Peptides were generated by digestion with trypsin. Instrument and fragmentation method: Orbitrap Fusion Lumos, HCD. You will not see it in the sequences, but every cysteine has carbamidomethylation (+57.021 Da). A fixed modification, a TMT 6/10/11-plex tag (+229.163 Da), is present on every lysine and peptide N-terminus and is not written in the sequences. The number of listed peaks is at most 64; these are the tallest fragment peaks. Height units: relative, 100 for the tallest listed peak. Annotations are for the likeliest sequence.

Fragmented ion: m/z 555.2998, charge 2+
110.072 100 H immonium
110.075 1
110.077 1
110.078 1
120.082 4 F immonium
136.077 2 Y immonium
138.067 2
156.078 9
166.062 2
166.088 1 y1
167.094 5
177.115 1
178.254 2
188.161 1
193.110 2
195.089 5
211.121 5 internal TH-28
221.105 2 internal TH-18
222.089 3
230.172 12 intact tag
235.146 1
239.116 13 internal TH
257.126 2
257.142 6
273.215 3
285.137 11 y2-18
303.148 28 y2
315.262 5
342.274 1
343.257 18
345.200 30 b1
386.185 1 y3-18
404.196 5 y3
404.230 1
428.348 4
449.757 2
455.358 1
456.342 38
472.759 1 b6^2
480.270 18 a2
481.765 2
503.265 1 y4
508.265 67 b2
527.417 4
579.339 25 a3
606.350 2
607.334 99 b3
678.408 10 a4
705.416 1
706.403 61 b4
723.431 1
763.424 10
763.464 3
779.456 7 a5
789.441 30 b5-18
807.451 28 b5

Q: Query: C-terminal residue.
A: F, phenylalanine.

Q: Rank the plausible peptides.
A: DYVVTHF
Certainty: near certain, 99%
Could also be: none found

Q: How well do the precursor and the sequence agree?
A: Calc. m/z 555.2951, error +8.5 ppm.